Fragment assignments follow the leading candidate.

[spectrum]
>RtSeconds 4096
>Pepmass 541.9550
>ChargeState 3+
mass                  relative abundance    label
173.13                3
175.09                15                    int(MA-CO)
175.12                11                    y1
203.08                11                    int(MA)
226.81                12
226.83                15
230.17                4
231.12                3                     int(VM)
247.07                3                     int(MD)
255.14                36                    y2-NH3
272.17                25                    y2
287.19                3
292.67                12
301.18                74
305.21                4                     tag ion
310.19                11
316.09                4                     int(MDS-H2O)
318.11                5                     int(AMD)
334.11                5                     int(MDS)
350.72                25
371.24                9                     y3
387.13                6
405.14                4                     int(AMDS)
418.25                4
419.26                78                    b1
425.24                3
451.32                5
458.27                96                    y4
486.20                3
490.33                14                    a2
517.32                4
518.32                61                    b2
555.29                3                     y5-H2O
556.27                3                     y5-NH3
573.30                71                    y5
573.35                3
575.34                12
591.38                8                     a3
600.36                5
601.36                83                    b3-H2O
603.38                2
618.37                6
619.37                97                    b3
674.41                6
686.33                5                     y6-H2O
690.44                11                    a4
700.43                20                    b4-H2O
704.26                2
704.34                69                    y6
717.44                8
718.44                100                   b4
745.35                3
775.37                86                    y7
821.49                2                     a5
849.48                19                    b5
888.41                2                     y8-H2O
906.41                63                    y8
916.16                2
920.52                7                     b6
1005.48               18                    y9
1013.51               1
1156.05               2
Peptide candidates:
1. [TMTpro]-NVTVMAMDSVPR	99%
Modified residues: a TMTpro tag on the N-terminus
Chemical formula: C62[13C]7H119N17[15N]2O21S2
Precursor mass error: -0.8 ppm
Explained intensity: 82%
Measured neutral mass: 1622.843 Da

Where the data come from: Enzymatic digestion was performed using trypsin. Acquired on Orbitrap Fusion Lumos.